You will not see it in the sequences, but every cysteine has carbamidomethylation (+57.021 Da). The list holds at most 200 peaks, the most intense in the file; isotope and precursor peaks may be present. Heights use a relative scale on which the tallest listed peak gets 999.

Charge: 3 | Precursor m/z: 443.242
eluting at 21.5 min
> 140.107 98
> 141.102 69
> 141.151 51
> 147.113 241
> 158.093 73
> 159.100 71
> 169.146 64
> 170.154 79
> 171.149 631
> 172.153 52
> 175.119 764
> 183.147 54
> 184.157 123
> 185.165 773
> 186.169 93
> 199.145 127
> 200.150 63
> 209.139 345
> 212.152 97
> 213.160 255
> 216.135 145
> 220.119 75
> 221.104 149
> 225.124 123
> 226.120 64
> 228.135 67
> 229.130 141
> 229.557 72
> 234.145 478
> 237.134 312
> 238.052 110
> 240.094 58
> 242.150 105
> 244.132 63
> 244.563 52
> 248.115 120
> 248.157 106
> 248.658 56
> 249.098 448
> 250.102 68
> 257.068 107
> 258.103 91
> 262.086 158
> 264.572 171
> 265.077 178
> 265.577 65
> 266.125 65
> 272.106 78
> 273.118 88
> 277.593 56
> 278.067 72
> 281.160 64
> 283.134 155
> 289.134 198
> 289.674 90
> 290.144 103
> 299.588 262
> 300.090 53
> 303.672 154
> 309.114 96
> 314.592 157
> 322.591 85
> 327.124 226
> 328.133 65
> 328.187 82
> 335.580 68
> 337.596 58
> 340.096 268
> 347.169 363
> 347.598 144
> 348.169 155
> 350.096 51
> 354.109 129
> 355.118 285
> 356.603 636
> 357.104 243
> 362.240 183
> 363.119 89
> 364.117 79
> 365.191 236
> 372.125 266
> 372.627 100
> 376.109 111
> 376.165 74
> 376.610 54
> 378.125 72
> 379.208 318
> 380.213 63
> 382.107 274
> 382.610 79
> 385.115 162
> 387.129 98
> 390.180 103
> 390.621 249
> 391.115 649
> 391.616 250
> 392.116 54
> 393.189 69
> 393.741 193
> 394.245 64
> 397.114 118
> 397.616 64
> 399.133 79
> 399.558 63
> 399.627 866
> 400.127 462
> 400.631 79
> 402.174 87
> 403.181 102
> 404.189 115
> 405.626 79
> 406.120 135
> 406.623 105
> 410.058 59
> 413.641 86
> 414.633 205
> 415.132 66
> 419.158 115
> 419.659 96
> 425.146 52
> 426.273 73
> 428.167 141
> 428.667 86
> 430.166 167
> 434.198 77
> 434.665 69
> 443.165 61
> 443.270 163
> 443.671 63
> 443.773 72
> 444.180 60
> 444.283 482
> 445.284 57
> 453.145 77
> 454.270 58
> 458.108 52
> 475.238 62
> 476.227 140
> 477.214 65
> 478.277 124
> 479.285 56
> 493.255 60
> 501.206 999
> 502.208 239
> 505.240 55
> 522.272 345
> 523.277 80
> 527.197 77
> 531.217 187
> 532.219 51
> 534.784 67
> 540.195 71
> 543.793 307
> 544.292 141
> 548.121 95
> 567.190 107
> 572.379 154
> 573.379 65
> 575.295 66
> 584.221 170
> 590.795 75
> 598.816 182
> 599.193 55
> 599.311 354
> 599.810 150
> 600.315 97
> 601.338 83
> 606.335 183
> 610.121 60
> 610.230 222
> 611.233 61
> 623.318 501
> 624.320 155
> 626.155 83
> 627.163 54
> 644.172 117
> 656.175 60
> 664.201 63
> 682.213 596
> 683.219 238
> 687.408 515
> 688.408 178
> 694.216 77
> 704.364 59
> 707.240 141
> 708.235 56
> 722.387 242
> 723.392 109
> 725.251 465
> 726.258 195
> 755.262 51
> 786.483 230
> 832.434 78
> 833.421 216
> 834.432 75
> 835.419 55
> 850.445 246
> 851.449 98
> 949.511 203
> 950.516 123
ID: IQHVQVTCKSK
Certainty: firm, 99%
Modifications: only the fixed ones | Monoisotopic mass: 1326.7078 Da | Stretches of unproven order: I1-Q2
Fragment ions: [(147.113, "y1"), (216.135, "y2-H2O"), (225.124, "b2-NH3"), (234.145, "y2"), (242.150, "b2"), (303.672, "b5++"), (362.240, "y3"), (365.191, "internal QHV"), (376.165, "internal CKS"), (379.208, "b3"), (380.213, "b3 iso1"), (390.180, "internal TCK"), (477.214, "internal TCKS"), (478.277, "b4"), (479.285, "b4 iso1"), (493.255, "internal QHVQ"), (505.240, "y4-NH3"), (522.272, "y4"), (523.277, "y4 iso1"), (534.784, "y9-H2O++"), (543.793, "y9++"), (544.292, "y9++ iso1"), (598.816, "y10-H2O++"), (599.311, "y10-NH3++"), (599.810, "y10-NH3++ iso1"), (600.315, "y10-NH3++ iso2"), (606.335, "b5"), (623.318, "y5"), (624.320, "y5 iso1"), (722.387, "y6"), (723.392, "y6 iso1"), (832.434, "y7-H2O"), (833.421, "y7-NH3"), (834.432, "y7-NH3 iso1"), (850.445, "y7"), (851.449, "y7 iso1"), (949.511, "y8"), (950.516, "y8 iso1")]

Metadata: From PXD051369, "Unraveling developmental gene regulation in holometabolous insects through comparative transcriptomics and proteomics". Material from Bombyx mori was analysed. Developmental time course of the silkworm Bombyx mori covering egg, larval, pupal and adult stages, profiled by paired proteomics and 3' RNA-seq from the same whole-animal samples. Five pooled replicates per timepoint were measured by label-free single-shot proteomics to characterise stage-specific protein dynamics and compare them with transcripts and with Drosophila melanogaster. Conditions of this sample: material: whole animal; time: egg, freshly laid (white); stage: egg. Proteins were subjected to digestion with trypsin. The instrument was Orbitrap Exploris 480, and the fragmentation method was HCD.